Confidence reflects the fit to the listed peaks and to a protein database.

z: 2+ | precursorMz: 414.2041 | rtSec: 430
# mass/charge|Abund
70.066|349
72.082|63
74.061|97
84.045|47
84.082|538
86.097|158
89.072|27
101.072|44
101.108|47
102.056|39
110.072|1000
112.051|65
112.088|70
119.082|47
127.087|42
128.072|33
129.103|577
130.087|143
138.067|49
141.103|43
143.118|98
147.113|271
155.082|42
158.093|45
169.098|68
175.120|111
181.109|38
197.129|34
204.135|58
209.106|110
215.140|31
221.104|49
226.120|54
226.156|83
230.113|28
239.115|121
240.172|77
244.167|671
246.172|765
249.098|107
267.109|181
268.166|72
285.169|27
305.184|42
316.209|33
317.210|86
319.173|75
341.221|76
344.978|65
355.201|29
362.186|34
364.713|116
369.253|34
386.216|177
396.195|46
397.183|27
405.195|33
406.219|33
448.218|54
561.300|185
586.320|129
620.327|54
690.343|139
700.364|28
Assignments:
| m/z | ion |
|---|---|
| 175.12 | y1+ |
| 319.17 | y3+ |
| 448.22 | y4+ |
| 561.30 | y5+ |
| 690.34 | y6+ |
| 267.11 | b2+ |
| 158.09 | y1-NH3+ |
| 249.10 | b2-H2O+ |
| 362.19 | b3-H2O+ |
| 239.12 | a2+ |
| 84.05 | E-H2O immonium |
| 86.10 | L/I immonium |
| 102.06 | E immonium |
| 110.07 | H immonium |
| 112.09 | R-NH3 immonium |
Interpretation: HEIESGR
P(correct): 98%
Molecular formula: C33H54N12O13
Monoisotopic mass: 826.3933 Da
Intensity explained: 29%
Bond coverage: 5 of 6
Protein: GTP-binding protein 1 (GTPBP1, O00178)
Residues: 201-207
Taxon: Homo sapiens
Observed mass: 826.394 Da

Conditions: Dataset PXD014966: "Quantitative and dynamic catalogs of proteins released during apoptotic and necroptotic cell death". The sample was prepared from Homo sapiens. The peptides result from digestion with trypsin. Tandem mass spectra were obtained by HCD.